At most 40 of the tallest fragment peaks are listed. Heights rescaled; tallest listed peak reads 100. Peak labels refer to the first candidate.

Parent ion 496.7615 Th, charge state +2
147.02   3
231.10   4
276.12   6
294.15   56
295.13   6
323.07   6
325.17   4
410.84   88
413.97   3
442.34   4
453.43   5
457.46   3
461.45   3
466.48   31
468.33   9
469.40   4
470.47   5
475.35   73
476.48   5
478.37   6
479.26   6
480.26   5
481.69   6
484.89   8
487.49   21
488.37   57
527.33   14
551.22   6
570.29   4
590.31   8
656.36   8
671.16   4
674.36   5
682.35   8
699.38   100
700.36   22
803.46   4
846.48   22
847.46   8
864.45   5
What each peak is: y1 147.02, y2 294.15, y7(2+) 410.84, b3 442.34, precursor-18(2+) 487.49, y5 551.22, b5 570.29, b6-17 682.35, b6 699.38, b6 isotope 700.36, y7-17 803.46, b7 846.48, b7 isotope 847.46
ID: [+43.0058]-EIRAGEFK
Confidence in the match: 0.85
Modified residues: carbamylation on the N-terminus | Chemical formula: C43H69N13O14 | Calculated monoisotopic mass: 991.5087 Da | Precursor mass error: -0.2 ppm | Source protein: Uncharacterized protein YqzC (yqzC, O32023) | Location: 131-138 | Organism: Bacillus subtilis | Residues the ladder does not order: I2-R3, A4-G5

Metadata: Sample from Bacillus subtilis subsp. subtilis str. 168. Conditions of this sample: strain: 168 trp+; material: cells; extract: Lys-C digest; method: LTQ Orbitrap Elite, CID. Fragmentation = CID. Expect fragment mass errors of up to 0.5 m/z.